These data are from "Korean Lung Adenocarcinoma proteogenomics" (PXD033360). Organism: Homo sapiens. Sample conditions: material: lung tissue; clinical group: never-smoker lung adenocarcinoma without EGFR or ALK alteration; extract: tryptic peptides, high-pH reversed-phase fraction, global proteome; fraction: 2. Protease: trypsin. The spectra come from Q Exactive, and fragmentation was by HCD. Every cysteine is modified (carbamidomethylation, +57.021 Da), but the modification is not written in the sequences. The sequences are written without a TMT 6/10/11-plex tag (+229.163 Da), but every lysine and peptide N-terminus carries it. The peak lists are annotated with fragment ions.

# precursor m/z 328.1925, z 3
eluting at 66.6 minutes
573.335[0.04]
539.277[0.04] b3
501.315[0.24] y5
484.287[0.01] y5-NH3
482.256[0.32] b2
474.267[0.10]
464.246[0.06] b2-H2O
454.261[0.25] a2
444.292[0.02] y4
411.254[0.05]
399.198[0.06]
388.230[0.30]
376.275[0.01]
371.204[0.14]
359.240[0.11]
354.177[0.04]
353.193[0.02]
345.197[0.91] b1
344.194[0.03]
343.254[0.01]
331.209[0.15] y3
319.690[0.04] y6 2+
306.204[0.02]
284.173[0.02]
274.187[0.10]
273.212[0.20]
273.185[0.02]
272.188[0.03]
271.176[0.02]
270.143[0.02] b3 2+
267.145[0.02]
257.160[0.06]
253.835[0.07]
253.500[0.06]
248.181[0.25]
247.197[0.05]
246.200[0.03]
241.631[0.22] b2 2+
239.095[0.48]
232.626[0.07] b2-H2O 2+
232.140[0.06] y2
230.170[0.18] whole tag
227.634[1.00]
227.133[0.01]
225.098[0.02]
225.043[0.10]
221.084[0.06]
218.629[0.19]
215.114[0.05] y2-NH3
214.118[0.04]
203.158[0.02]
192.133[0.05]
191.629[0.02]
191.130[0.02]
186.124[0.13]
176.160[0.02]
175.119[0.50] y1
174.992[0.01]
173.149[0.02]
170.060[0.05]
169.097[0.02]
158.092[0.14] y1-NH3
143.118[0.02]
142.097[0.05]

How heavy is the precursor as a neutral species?
981.556 Da; that is (m/z − 1.00728) times 3.

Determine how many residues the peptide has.
Number of residues: 7.

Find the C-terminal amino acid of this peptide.
Arginine, written R.

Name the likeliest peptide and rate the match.
DHGLVGR (prob. 99%)